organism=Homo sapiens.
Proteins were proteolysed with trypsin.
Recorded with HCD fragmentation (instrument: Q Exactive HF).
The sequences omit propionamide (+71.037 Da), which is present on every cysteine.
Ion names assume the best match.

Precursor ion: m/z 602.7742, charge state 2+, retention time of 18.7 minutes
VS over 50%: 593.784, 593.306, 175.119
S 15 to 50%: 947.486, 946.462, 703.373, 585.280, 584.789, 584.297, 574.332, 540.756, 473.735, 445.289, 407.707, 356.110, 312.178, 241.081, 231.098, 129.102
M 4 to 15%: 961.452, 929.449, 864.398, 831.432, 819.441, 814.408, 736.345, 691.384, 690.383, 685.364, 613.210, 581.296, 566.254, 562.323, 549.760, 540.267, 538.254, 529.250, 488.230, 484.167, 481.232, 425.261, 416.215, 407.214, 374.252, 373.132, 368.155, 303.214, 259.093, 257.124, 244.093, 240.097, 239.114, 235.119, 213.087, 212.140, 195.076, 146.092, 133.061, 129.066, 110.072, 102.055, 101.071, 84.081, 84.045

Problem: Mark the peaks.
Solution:
Imm-E-H2O	84.045
Imm-K-NH3	84.081
Imm-Q	101.071
a1	102.055
y1	175.119
a2	231.098
b2-H2O	241.081
int DQ	244.093
b2	259.093
y2	303.214
b3-H2O	356.110
y3	374.252
y7-H2O++	407.214
y7-NH3++	407.707
y4	445.289
y8++	473.735
b4-H2O	484.167
y9-H2O++	529.250
y9++	538.254
y5	574.332
b5-H2O	613.210
y6-H2O	685.364
y6	703.373
y7-NH3	814.408
y7	831.432
y8	946.462

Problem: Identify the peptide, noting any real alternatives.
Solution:
* EEDQEEAAKR	99%